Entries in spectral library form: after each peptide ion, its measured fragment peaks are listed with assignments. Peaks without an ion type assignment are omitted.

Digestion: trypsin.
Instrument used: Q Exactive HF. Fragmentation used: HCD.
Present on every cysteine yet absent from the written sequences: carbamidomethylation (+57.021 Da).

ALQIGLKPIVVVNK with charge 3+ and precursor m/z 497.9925
129.102 100 y1-H2O+
130.086 32 y1-NH3+
147.113 25 y1+
157.133 70 a2+
185.128 20 b2+
243.145 3 y2-H2O+
244.131 6 y2-NH3+
261.156 18 y2+
299.173 4 internal QIG
310.213 7 internal PIV
313.188 7 b3+
360.227 9 y3+
409.282 7 internal PIVV
459.293 7 y4+
558.361 4 y5+
768.506 13 y7+
Probability: 0.99